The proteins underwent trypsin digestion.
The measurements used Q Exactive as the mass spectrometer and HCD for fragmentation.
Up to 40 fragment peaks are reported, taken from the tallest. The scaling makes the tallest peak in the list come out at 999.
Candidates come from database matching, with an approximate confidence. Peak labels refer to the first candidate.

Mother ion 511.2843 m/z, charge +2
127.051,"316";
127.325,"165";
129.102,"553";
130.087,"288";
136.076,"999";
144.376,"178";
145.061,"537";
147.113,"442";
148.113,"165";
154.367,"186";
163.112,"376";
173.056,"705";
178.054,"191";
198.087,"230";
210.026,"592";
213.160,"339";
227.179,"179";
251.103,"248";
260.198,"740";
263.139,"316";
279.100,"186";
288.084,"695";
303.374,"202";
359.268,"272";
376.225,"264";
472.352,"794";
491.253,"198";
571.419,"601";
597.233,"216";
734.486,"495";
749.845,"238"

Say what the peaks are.
147.113 y1 +K; 260.198 y2 +L; 359.268 y3 +V; 472.352 y4 +L; 571.419 y5 +V; 734.486 y6 +Y; 173.056 b2 +DG; 288.084 b3 +D; 129.102 y1-H2O; 130.087 y1-NH3; 145.061 a2; 213.160 internal-VL; 251.103 internal-DY-CO; 263.139 internal-YV; 279.100 internal-DY; 376.225 internal-YVL; 491.253 internal-DYVL; 136.076 imm(Y)

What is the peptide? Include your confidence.
DGDYVLVLK (confidence 0.99)

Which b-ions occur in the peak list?
b2 and b3.